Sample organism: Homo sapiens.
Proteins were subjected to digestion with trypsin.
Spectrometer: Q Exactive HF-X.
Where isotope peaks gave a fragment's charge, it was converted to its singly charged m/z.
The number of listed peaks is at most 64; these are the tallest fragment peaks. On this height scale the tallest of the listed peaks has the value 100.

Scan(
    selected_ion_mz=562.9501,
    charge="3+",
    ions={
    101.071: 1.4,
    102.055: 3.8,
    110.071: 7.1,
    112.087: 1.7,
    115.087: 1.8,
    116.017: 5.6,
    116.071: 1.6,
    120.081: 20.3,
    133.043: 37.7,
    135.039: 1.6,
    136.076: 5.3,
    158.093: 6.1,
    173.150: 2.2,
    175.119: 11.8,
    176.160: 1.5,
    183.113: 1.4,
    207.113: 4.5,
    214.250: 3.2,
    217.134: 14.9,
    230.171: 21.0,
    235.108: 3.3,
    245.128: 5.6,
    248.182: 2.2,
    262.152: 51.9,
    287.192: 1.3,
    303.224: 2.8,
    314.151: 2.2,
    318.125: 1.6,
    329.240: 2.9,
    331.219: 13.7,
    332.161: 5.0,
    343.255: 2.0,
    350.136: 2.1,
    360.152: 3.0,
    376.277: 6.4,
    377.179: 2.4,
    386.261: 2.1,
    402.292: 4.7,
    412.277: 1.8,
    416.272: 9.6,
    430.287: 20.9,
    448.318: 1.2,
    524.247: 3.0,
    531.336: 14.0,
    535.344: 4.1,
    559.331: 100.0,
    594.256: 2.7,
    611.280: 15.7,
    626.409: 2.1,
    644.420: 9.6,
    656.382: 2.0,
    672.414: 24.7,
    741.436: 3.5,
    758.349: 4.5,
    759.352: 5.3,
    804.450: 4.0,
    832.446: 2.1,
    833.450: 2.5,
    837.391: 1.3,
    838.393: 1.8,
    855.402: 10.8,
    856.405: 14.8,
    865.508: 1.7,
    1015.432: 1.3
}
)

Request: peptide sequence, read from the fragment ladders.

The precursor's neutral mass is 1685.828 Da, given m/z 562.9501 and charge 3+.

From a start of water plus a proton (19.018), the y ions read from the C-terminal end:
y1 175.119: +156.101 = R
y2 262.152: +87.033 = S
y3 377.179: +115.027 = D
y4 524.247: +147.068 = F
y5 611.280: +87.033 = S
y6 758.349: +147.069 = F
y7 855.402: +97.053 = P
y8 1015.432: +160.030 = C(+57.02)
Last y ion to whole peptide (MH+): 671.40 = a gap, not read here

b series | from N-terminus | start H+ (1.007):
b1 331.219: +330.212 = T with the terminal +229.16
b2 430.287: +99.068 = V
b3 559.331: +129.044 = E
b4 672.414: +113.083 = L/I
b5 832.446: +160.032 = C(+57.02)

Matched peptide: [+229.1629]-TVEIC[+57.0215]PFSFDSR. Calculated mass: 1685.829 Da. The masses do not tell L from I, so that choice is not read from the ladders.

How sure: 0.99
Ions assigned: 559.33 = b3, 262.15 = y2, 133.04 = imm. C(cam), 672.41 = b4, 230.17 = cleaved tag, 430.29 = b2, 120.08 = imm. F, 611.28 = y5, 531.34 = a3, 331.22 = b1, 175.12 = y1, 855.40 = y7, 644.42 = a4, 158.09 = y1-NH3, 245.13 = y2-NH3, 332.16 = int(PFS), 402.29 = a2, 207.11 = int(FS-CO), 758.35 = y6, 804.45 = a5, 102.06 = imm. E, 235.11 = int(FS), 360.15 = y3-NH3, 524.25 = y4, 303.22 = a1, 594.26 = y5-NH3, 377.18 = y3, 314.15 = int(PFS-H2O), 832.45 = b5, 350.14 = int(SFD), 412.28 = b2-H2O, 112.09 = imm. R-NH3, 1015.43 = y8, 837.39 = y7-H2O